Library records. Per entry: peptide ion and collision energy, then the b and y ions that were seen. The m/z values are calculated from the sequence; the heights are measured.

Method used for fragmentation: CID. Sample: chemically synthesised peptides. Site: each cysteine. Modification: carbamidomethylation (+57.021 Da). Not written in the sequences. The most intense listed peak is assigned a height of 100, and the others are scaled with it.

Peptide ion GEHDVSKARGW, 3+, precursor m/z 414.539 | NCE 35
187.071 5 b2
309.180 6 y5^2+
324.130 3 b3
352.696 76 y6^2+
377.180 1 b7^2+
402.230 30 y7^2+
418.220 1 y3
439.157 19 b4
459.743 16 y8^2+
489.257 23 y4
490.749 6 b9^2+
519.260 4 b10^2+
528.273 100 y9^2+
538.226 4 b5
617.352 4 y5
625.258 5 b6
704.384 3 y6
803.452 1 y7

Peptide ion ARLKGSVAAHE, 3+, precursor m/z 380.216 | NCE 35
148.060 14 y1
228.146 3 b2
235.166 3 b4^2+
263.635 9 y5^2+
285.119 10 y2
307.193 6 b6^2+
335.661 3 y7^2+
341.230 7 b3
356.156 9 y3
356.727 12 b7^2+
392.245 3 b8^2+
427.194 29 y4
427.764 16 b9^2+
469.325 20 b4
496.293 100 b10^2+
526.346 23 b5
534.301 3 y10^2+
613.294 3 y6
670.315 4 y7

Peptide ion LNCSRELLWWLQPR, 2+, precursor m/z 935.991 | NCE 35
272.172 11 y2
388.165 4 b3
400.230 14 y3
475.197 1 b4
493.758 1 b8^2+
499.782 3 y7^2+
513.314 20 y4
586.798 7 b9^2+
620.846 1 y9^2+
631.298 23 b5
679.837 7 b10^2+
699.394 84 y5
736.379 5 b11^2+
742.412 26 y11^2+
760.341 23 b6
800.409 15 b12^2+
822.427 32 y12^2+
848.935 3 b13^2+
873.425 23 b7
879.449 11 y13^2+
885.473 100 y6
986.509 38 b8
998.557 54 y7
1111.641 55 y8
1172.588 70 b9
1240.684 51 y9
1358.667 28 b10
1471.751 34 b11
1599.810 68 b12
1696.863 5 b13

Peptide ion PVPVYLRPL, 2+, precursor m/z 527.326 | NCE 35
197.128 15 b2
229.155 7 y2
385.256 2 y3
393.250 1 b4
413.253 1 b7^2+
429.266 100 y7^2+
461.779 16 b8^2+
478.800 1 y8^2+
498.340 6 y4
556.313 2 b5
661.403 6 y5
669.397 1 b6
760.472 1 y6
825.498 6 b7
857.524 53 y7
922.551 2 b8

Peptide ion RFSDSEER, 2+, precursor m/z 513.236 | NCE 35
175.119 18 y1
260.622 1 y4^2+
304.162 83 y2
391.209 4 b3
433.204 1 y3
435.185 2 y7^2+
506.236 77 b4
520.236 44 y4
593.268 5 b5
635.263 2 y5
722.310 100 b6
851.353 32 b7
869.364 14 y7

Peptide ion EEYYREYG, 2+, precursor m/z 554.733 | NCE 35
239.103 32 y2
259.092 12 b2
262.627 2 y4^2+
344.158 2 y5^2+
368.145 10 y3
371.164 2 b5^2+
422.156 10 b3
425.690 76 y6^2+
435.685 4 b6^2+
490.211 18 y7^2+
517.217 54 b7^2+
524.246 100 y4
585.219 4 b4
687.310 46 y5
741.320 4 b5
850.373 38 y6
870.363 8 b6

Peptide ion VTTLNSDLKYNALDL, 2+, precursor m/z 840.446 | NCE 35
247.129 2 y2
360.213 5 y3
415.255 6 b4
431.250 3 y4
529.298 5 b5
545.293 3 y5
576.301 2 y10^2+
616.330 5 b6
625.325 3 b11^2+
660.843 24 b12^2+
689.864 4 y12^2+
708.356 23 y6
717.385 25 b13^2+
731.357 19 b7
740.388 9 y13^2+
774.899 100 b14^2+
790.912 5 y14^2+
844.441 5 b8
949.535 8 y8
972.536 13 b9
1064.562 7 y9
1135.599 25 b10
1151.594 14 y10
1249.642 11 b11
1265.637 14 y11
1320.679 12 b12
1378.721 2 y12
1433.763 5 b13
1479.769 1 y13

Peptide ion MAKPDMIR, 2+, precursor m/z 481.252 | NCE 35
175.119 4 y1
203.085 2 b2
331.180 4 b3
380.213 36 y6^2+
415.731 4 y7^2+
419.243 11 y3
534.270 2 y4
543.260 6 b5
631.323 100 y5
759.418 7 y6
787.384 2 b7
830.455 4 y7